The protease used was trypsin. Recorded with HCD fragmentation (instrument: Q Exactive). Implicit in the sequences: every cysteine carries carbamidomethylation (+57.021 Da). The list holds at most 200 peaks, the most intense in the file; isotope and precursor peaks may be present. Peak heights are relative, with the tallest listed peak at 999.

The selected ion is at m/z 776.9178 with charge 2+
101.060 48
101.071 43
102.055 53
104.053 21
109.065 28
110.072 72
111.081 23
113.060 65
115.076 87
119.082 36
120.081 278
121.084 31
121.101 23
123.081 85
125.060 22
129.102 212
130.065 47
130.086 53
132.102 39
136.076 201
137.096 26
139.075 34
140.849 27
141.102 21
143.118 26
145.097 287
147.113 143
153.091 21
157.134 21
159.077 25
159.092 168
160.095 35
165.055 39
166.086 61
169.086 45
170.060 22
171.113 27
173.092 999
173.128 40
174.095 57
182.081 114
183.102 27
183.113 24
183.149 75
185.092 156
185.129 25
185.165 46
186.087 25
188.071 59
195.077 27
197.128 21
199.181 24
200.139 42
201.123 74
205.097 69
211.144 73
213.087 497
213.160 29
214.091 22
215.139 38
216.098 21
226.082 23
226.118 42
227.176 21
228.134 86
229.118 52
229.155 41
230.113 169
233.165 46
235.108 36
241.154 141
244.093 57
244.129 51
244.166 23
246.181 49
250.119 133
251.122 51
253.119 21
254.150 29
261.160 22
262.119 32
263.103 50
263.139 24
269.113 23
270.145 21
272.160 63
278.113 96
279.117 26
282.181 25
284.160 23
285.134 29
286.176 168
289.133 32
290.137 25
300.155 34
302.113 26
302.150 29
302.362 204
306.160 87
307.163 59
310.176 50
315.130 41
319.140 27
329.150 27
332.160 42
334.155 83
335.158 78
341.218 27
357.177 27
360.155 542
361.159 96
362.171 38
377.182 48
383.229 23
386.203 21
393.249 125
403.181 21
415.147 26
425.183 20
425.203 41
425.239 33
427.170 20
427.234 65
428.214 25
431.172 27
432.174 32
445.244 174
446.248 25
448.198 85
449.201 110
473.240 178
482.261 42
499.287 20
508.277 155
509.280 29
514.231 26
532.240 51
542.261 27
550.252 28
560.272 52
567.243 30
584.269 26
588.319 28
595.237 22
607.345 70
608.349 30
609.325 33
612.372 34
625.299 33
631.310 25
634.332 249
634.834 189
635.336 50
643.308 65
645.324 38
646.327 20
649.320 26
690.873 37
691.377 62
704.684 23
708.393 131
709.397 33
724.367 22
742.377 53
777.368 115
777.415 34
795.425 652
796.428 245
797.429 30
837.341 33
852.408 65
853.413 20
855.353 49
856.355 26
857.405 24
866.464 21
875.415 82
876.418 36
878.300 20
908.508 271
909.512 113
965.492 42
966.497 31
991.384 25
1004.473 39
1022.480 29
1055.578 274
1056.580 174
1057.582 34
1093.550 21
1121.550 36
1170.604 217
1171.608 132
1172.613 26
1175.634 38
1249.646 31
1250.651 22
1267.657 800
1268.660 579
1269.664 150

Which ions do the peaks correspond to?
147.113 y1 +K | 246.181 y2 +V | 393.249 y3 +F | 508.277 y4 +N[+0.9840] | 607.345 y5 +V | 708.393 y6 +T | 795.425 y7 +S | 908.508 y8 +I | 1055.578 y9 +F | 1170.604 y10 +D | 1267.657 y11 +P | 634.332 y11^2 | 690.873 y12^2 +I | 173.092 b2 +TA | 286.176 b3 +I | 383.229 b4 +P | 645.324 b6 +DF | 129.102 y1-H2O | 130.086 y1-NH3 | 229.155 y2-NH3 | 1249.646 y11-H2O | 145.097 a2 | 157.134 int(AI-CO) | 173.128 int(IS-CO) | 183.113 int(IS-H2O) | 183.149 int(IP-CO) | 185.092 int(PD-CO) | 185.129 int(AI) | 201.123 int(IS) | 211.144 int(IP) | 213.087 int(PD) | 233.165 int(FI-CO) | 235.108 int(DF-CO) | 261.160 int(FI) | 263.103 int(DF) | 282.181 int(AIP) | 360.155 int(PDF) | 362.171 int(VN[+0.9840]F) | 403.181 int(STVN[+0.9840]) | 473.240 int(IPDF) | 560.272 int(PDFIS) | 120.081 immonium F | 121.084 immonium F+i | 174.095 b2+i | 214.091 int(PD)+i | 361.159 int(PDF)+i | 509.280 y4+i | 608.349 y5+i | 634.834 y11^2+i | 635.336 y11^2+2i | 646.327 b6+i | 709.397 y6+i | 796.428 y7+i | 797.429 y7+2i | 909.512 y8+i | 1056.580 y9+i | 1057.582 y9+2i | 1171.608 y10+i | 1172.613 y10+2i | 1250.651 y11-H2O+i | 1268.660 y11+i | 1269.664 y11+2i

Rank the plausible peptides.
TAIPDFISTVN[+0.9840]FVK
Assignment confidence: 0.99

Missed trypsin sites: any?
No, none.